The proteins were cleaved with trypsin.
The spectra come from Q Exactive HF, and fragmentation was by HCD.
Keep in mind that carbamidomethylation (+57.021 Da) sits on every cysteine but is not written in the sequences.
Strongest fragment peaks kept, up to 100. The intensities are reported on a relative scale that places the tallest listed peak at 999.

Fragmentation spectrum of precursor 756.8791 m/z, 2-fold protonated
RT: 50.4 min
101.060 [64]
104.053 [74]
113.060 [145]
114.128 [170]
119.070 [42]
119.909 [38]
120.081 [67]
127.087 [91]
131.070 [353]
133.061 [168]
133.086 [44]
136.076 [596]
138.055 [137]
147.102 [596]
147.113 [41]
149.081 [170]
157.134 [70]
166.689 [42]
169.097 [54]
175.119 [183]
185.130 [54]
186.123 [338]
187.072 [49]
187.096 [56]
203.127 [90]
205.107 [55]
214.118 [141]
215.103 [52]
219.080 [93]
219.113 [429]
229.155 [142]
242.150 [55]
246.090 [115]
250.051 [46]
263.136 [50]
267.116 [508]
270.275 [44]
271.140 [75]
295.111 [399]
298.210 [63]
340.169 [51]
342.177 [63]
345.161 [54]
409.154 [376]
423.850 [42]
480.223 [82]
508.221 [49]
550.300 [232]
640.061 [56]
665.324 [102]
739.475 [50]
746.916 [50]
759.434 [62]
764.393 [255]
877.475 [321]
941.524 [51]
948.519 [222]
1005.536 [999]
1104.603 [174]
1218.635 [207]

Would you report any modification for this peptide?
Modifications to report: none.

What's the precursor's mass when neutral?
Taking the proton mass 1.00728 off the m/z and then multiplying by 2 gives 1511.744 Da.

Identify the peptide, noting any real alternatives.
- YMNVGAIVDVFER (confident, 99%)

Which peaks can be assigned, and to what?
104.053 -> imm. M, 120.081 -> imm. F, 136.076 -> imm. Y, 157.134 -> int. AI-CO, 175.119 -> y1, 185.130 -> int. AI, 186.123 -> int. NV-CO, 214.118 -> int. NV, 215.103 -> int. VD, 242.150 -> int. GAI, 246.090 -> int. MN, 267.116 -> a2, 271.140 -> int. NVG, 295.111 -> b2, 342.177 -> int. NVGA, 345.161 -> int. MNV, 409.154 -> b3, 480.223 -> a4, 508.221 -> b4, 550.300 -> y4, 665.324 -> y5, 764.393 -> y6, 877.475 -> y7, 948.519 -> y8, 1005.536 -> y9, 1104.603 -> y10, 1218.635 -> y11